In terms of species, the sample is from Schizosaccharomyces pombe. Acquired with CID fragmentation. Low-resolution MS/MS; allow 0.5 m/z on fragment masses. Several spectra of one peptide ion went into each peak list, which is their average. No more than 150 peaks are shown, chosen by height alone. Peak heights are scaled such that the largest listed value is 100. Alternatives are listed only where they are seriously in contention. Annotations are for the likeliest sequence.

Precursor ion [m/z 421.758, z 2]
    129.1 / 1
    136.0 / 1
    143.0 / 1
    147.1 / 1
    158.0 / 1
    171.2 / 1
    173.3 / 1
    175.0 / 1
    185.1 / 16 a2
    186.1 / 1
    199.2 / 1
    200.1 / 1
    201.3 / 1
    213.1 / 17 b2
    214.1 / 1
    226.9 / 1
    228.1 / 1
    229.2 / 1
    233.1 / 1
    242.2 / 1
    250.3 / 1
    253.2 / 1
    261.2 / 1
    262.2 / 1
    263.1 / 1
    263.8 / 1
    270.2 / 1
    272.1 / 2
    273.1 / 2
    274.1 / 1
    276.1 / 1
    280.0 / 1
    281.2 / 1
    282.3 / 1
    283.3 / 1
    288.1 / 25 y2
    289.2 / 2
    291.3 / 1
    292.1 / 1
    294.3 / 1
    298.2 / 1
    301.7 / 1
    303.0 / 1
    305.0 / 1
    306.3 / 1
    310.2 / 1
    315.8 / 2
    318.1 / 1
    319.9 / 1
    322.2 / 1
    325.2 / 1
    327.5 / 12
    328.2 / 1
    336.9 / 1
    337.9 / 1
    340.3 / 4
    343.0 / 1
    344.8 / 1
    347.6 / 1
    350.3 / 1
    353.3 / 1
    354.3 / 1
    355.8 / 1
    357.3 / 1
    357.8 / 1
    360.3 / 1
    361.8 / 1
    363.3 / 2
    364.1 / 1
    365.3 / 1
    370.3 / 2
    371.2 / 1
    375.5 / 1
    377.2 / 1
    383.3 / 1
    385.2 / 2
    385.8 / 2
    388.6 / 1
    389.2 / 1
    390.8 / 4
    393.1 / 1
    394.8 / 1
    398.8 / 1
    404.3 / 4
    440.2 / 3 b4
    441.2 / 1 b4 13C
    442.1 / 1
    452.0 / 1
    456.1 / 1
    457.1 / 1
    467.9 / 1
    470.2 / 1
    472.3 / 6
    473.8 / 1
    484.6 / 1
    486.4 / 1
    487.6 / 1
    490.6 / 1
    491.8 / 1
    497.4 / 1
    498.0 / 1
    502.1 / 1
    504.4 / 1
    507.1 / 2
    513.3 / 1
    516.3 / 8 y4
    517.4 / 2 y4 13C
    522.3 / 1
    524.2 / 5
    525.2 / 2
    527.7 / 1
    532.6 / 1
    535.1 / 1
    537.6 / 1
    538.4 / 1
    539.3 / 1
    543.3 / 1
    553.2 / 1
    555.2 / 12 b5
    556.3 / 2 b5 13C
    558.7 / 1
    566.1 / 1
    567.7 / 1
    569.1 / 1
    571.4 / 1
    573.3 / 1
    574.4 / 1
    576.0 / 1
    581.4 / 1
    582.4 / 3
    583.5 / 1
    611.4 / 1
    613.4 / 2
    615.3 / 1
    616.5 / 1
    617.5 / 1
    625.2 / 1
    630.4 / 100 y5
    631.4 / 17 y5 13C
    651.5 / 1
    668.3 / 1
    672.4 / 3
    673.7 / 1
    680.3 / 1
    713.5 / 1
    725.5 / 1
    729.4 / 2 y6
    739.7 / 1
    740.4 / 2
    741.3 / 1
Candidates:
1. LVNIDIR (99%)
Mods: none | Theoretical neutral mass: 841.5022 Da | Explained intensity: 57% | Source protein: Putative alpha,alpha-trehalose-phosphate synthase [UDP-forming] 106 kDa subunit (SPAC2E11.16c, O14081) | Location: 401-407 | Protein's organism: Schizosaccharomyces pombe